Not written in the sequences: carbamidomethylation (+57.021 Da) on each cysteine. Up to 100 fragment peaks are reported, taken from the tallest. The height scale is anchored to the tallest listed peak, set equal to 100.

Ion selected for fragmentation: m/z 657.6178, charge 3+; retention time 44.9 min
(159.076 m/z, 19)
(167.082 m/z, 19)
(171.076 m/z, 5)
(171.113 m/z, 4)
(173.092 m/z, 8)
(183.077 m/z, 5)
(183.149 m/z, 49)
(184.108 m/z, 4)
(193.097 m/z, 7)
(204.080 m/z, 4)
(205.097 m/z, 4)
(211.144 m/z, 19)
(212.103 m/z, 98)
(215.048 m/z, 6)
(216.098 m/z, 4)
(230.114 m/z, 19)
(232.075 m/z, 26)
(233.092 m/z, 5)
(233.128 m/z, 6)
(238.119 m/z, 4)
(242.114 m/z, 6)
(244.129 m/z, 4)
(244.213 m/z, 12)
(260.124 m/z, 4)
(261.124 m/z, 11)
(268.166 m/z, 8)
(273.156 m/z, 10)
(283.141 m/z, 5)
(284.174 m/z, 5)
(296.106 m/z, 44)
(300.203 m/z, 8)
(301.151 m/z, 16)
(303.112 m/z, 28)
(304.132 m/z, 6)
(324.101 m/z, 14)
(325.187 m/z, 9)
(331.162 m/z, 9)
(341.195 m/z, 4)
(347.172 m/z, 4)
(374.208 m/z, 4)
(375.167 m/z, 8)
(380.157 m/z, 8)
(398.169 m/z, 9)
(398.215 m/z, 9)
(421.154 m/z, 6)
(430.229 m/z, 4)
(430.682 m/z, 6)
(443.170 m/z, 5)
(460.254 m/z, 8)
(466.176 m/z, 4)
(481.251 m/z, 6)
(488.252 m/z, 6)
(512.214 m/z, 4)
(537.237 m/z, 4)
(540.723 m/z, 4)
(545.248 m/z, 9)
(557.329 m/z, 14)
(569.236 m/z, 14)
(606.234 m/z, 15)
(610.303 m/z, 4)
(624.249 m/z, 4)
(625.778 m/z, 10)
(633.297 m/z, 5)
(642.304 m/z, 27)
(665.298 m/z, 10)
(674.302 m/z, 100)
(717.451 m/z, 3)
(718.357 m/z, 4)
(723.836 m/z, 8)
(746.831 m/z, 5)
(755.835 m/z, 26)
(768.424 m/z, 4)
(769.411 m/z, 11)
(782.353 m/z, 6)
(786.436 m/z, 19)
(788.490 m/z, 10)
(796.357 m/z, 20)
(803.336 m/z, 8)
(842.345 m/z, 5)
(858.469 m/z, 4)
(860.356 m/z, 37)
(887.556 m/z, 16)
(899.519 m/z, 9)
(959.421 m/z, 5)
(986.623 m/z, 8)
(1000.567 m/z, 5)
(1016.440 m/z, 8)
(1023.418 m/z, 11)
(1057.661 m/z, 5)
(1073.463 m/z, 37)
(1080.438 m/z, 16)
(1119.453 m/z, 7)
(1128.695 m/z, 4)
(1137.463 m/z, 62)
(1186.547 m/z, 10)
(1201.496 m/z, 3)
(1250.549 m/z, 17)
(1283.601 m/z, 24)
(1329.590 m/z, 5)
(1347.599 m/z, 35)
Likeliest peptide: GTAACYPLGGYGEEM[Oxidation]GGHK, 0.99
Modified residues: oxidation on M15 | Chemical formula: C83H123N23O29S2 | Precursor error: +0.9 ppm | Protein match: Malate dehydrogenase, putative (EHI_092450, C4LV07) | Protein positions: 228-246 | Species: Entamoeba histolytica | Neutral mass: 1969.832 Da | Residues the ladder does not order: G1-T2, H18-K19
Peak labels: 159.076 [b2], 171.113 [int. LG], 173.092 [int. TA], 183.149 [int. PL-CO], 204.080 [int. AC-CO], 211.144 [int. PL], 212.103 [b3-H2O], 230.114 [b3], 232.075 [int. AC], 233.128 [int. YP-CO], 244.129 [int. TAA], 261.124 [int. YP], 268.166 [int. PLG], 273.156 [a4], 283.141 [b4-H2O], 284.174 [y2], 296.106 [int. CY-CO], 301.151 [b4], 303.112 [int. AAC], 324.101 [int. CY], 325.187 [int. PLGG], 341.195 [y3], 374.208 [int. YPL], 398.215 [y4], 421.154 [int. CYP], 430.682 [y8²⁺], 443.170 [b5-H2O], 466.176 [int. AACY], 481.251 [y5-CH4SO], 488.252 [int. PLGGY], 512.214 [y9²⁺], 537.237 [y11-CH4SO²⁺], 540.723 [y10²⁺], 545.248 [y5], 569.236 [y11²⁺], 606.234 [b6-H2O], 624.249 [b6], 625.778 [y12²⁺], 665.298 [y13-H2O²⁺], 723.836 [y14-CH4SO²⁺], 746.831 [y14-H2O²⁺], 755.835 [y14²⁺], 796.357 [y8-CH4SO], 803.336 [y7], 842.345 [y8-H2O], 860.356 [y8], 959.421 [y9-CH4SO], 1016.440 [y10-CH4SO], 1023.418 [y9], 1073.463 [y11-CH4SO], 1080.438 [y10], 1119.453 [y11-H2O], 1137.463 [y11], 1186.547 [y12-CH4SO], 1250.549 [y12], 1283.601 [y13-CH4SO], 1329.590 [y13-H2O], 1347.599 [y13]
Probable co-eluting peptide: EANTIQTPELAK [z=2] - 557.329 [y5], 786.436 [y7], 899.519 [y8], 1000.567 [y9]

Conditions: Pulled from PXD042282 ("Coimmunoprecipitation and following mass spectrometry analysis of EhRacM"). Derived from Entamoeba histolytica HM-1:IMSS. Conditions of this sample: strain: HM-1:IMSS; material: trophozoites; genotype: HA-EhRacM overexpression; treatment: DSP crosslinking; medium: BIS medium; extract: anti-HA co-immunoprecipitation eluate. The protein sample was treated with trypsin for digestion. MS instrument: Orbitrap Fusion Lumos.